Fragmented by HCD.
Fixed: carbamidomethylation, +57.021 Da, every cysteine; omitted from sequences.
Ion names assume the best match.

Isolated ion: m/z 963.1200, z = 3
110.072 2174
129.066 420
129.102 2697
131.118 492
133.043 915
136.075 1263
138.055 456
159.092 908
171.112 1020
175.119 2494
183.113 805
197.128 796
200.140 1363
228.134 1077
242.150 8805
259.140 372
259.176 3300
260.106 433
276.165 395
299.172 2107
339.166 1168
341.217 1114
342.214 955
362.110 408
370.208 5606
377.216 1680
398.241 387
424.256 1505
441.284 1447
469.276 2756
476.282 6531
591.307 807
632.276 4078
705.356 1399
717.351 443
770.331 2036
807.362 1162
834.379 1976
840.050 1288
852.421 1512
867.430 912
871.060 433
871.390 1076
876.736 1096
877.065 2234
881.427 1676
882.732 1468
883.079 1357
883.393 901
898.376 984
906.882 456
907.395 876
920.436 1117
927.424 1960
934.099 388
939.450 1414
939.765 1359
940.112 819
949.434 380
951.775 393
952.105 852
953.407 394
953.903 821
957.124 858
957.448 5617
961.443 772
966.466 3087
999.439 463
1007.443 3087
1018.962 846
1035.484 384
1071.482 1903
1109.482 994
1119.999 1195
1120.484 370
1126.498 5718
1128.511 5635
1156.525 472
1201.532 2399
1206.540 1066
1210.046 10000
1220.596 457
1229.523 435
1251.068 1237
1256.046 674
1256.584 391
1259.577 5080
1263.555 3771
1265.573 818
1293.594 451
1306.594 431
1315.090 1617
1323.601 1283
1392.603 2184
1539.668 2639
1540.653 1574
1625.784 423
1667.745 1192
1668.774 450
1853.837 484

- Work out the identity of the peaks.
  175.119 [y1 +R], 276.165 [y2 +T], 377.216 [y3 +T], 476.282 [y4 +V], 591.307 [y5 +D], 705.356 [y6 +N], 852.421 [y7 +F], 966.466 [y8 +N], 1126.498 [y9 +C], 1263.555 [y10 +H], 632.276 [y10++], 1392.603 [y11 +E], 1539.668 [y12 +F], 770.331 [y12++], 1667.745 [y13 +K], 834.379 [y13++], 1853.837 [y14 +W], 927.424 [y14++], 1007.443 [y15++ +C], 1071.482 [y16++ +K], 1128.511 [y17++ +N], 1210.046 [y18++ +Y], 1259.577 [y19++ +V], 1323.601 [y20++ +Q], 882.732 [y20+++], 920.436 [y21+++ +L], 129.066 [b2 +AG], 242.150 [b3 +L], 370.208 [b4 +Q], 469.276 [b5 +V], 1220.596 [b10], 881.427 [b14++], 961.443 [b15++ +C], 1206.540 [b19++], 1256.046 [b20++ +V], 1306.594 [b21++ +T], 259.140 [y2-NH3], 949.434 [y8-NH3], 1109.482 [y9-NH3], 1119.999 [y17-NH3++], 1201.532 [y18-NH3++], 1251.068 [y19-NH3++], 1315.090 [y20-NH3++], 342.214 [a4], 441.284 [a5], 957.124 [p-H2O+++], 957.448 [p-NH3+++], 171.112 [internal GL], 200.140 [internal QV-CO], 228.134 [internal QV], 299.172 [internal GLQ], 341.217 [internal LQV], 398.241 [internal GLQV], 110.072 [immonium H], 133.043 [immonium C(cam)], 136.075 [immonium Y], 159.092 [immonium W]

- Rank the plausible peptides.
  AGLQVYNKCWKFEHCNFNDVTTR (confidence 99%)